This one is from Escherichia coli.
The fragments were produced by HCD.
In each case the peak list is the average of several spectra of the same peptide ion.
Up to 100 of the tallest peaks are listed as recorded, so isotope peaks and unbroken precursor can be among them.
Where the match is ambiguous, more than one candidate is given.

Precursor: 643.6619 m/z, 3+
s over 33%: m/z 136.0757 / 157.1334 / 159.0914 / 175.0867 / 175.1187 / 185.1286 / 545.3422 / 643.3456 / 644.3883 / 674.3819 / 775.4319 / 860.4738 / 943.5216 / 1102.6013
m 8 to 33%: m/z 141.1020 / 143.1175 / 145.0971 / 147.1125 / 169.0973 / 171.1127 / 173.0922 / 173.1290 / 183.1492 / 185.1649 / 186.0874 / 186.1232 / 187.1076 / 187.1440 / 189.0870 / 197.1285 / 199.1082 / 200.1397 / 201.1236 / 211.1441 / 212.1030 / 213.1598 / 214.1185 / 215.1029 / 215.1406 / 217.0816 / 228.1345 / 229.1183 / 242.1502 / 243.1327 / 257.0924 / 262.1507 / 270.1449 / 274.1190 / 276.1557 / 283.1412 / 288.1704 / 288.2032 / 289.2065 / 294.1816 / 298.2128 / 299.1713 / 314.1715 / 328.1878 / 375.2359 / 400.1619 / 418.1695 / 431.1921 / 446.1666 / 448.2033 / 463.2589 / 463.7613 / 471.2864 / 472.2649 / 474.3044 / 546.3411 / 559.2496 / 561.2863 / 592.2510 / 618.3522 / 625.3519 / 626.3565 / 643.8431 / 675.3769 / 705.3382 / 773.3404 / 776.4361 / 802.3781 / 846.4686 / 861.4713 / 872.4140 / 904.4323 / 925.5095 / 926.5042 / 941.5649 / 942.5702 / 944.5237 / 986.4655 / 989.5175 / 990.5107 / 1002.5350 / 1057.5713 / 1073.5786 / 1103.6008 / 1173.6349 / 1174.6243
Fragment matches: 175.12 y1 +R, 262.15 y2 +S, 375.24 y3 +I, 474.30 y4 +V, 545.34 y5 +A, 674.38 y6 +E, 775.43 y7 +T, 846.47 y8 +A, 943.52 y9 +P, 472.26 y9(2+), 1057.57 y10 +N, 446.17 b4, 559.25 b5 +I, 773.34 b7 +DV, 872.41 b8 +V, 986.47 b9 +N, 925.51 y9-18, 463.26 y9-18(2+), 418.17 a4, 270.14 internal PAT, 283.14 internal NPA, 314.17 internal DVV, 328.19 internal IDV, 159.09 imm(W), 463.76 y9-18(2+) isotope, 546.34 y5 isotope, 675.38 y6 isotope, 776.44 y7 isotope, 926.50 y9-18 isotope, 944.52 y9 isotope
Candidate: G[+15.9949]DAWIDVVNPATEAVISR, probability 0.99
Theoretical neutral mass: 1927.9640 Da | Explained intensity: 35% | Bonds covered: 13 of 17 | From protein: Lactaldehyde dehydrogenase (aldA, P25553)